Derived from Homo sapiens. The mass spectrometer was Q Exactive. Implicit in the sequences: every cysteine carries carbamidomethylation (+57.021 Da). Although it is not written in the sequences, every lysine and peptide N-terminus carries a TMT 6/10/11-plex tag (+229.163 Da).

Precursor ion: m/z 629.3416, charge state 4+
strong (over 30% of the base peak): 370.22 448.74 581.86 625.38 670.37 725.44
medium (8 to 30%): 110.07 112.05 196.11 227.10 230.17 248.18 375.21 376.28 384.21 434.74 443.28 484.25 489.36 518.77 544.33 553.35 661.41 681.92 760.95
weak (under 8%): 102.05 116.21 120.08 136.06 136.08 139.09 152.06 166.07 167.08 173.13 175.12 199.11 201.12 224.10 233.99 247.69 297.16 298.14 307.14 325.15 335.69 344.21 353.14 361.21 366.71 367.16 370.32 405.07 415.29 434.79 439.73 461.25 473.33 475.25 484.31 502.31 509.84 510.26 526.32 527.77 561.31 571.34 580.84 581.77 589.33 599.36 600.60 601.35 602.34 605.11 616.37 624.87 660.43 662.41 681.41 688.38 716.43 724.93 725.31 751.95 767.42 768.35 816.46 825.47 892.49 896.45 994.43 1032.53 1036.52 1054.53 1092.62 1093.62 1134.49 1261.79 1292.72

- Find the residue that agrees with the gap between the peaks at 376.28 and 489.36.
  The gap is 113.08, which matches leucine or isoleucine (L/I), residue mass 113.08.

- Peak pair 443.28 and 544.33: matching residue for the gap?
  The distance between the peaks is 101.05, which fits the residue mass of threonine (T), 101.05.

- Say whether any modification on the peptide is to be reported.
  Yep: phosphorylation on S6.

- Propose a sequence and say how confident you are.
  GGVTGS[+79.9663]PEASISGSKGDLK (0.99)

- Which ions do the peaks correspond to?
  102.05 [imm E]; 173.13 [int(VT-CO)]; 199.11 [int(PE-CO)]; 201.12 [int(VT)]; 227.10 [int(PE)]; 230.17 [intact tag]; 298.14 [int(PEA)]; 376.28 [y1]; 415.29 [a3]; 443.28 [b3]; 484.31 [int(GSK-H2O)]; 489.36 [y2]; 502.31 [int(GSK)]; 509.84 [y5++]; 518.77 [y16++++]; 526.32 [b4-H2O]; 544.33 [b4]; 553.35 [y6++]; 581.86 [y7++]; 601.35 [b5]; 602.34 [b5 isotope]; 616.37 [y8-H2O++]; 625.38 [y8++]; 661.41 [y4]; 662.41 [y4 isotope]; 670.37 [b6-H3PO4]; 681.92 [y9++]; 716.43 [y10-H2O++]; 725.44 [y10++]; 751.95 [y11-H2O++]; 760.95 [y11++]; 768.35 [b6]; 816.46 [y12-H2O++]; 825.47 [y12++]; 1054.53 [b10-H3PO4]